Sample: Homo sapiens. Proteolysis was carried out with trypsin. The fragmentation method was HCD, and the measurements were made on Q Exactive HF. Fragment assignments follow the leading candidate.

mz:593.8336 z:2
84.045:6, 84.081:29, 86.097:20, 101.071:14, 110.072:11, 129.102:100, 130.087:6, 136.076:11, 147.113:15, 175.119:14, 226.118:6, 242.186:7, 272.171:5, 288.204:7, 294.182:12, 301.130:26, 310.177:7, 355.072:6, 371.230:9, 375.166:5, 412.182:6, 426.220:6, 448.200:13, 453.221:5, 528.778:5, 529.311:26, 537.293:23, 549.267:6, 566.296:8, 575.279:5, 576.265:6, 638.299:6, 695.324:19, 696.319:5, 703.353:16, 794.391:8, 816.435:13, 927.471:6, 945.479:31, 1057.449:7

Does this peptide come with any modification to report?
Nope.

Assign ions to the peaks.
- 147.113: y1
- 310.177: y2
- 566.296: y4
- 703.353: y5
- 816.435: y6
- 945.479: y7
- 537.293: y8(2+)
- 242.186: b2
- 371.230: b3
- 129.102: y1-H2O
- 130.087: y1-NH3
- 549.267: y4-NH3
- 927.471: y7-H2O
- 528.778: y8-NH3(2+)
- 84.045: E-H2O immonium
- 84.081: K-NH3 immonium
- 86.097: L/I immonium
- 101.071: Q immonium
- 110.072: H immonium
- 136.076: Y immonium

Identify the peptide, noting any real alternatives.
IKELHQQYK (99%)

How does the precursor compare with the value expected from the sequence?
Since the calculated m/z is 593.8326, the error works out to +1.7 ppm.